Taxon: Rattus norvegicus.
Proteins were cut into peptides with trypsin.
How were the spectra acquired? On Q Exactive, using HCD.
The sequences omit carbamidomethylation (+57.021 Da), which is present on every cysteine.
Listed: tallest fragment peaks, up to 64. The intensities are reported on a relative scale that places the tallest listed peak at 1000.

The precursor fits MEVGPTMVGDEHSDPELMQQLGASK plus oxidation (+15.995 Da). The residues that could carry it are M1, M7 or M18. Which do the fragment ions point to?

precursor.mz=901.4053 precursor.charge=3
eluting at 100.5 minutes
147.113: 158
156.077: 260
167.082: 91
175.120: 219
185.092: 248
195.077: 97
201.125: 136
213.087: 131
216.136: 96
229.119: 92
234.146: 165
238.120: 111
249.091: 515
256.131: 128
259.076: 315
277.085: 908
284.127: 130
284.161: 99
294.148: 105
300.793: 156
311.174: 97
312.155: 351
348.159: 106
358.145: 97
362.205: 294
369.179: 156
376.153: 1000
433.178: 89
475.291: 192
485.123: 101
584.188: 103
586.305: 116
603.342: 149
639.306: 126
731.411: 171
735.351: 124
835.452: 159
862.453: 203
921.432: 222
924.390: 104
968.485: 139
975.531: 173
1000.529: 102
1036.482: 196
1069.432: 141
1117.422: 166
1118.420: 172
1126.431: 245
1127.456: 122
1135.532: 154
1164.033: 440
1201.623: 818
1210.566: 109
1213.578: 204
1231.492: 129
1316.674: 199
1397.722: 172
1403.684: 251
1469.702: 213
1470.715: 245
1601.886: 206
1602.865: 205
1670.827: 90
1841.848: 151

b2+ at 277.085, b3+ at 376.153 and y22++ at 1164.033: consistent with M1, not with M7. M1 accounts for b2+ at 277.085, b3+ at 376.153 and y11+ at 1201.623, which M18 cannot do. Result: site M1, M[Oxidation]EVGPTMVGDEHSDPELMQQLGASK.

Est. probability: 99%
Fragment annotation: 147.113 = y1+; 234.146 = y2+; 362.205 = y4+; 475.291 = y5+; 603.342 = y6+; 731.411 = y7+; 862.453 = y8+; 975.531 = y9+; 1201.623 = y11+; 1316.674 = y12+; 1403.684 = y13+; 1841.848 = y17+; 921.432 = y17++; 1036.482 = y19++; 1135.532 = y21++; 1164.033 = y22++; 1213.578 = y23++; 277.085 = b2+; 376.153 = b3+; 433.178 = b4+; 216.136 = y2-H2O+; 213.087 = b2-CH4SO+; 259.076 = b2-H2O+; 312.155 = b3-CH4SO+; 358.145 = b3-H2O+; 369.179 = b4-CH4SO+; 249.091 = a2+; 348.159 = a3+; 201.125 = internal-EV-CO; 229.119 = internal-EV; 238.120 = internal-GPT-H2O; 256.131 = internal-GPT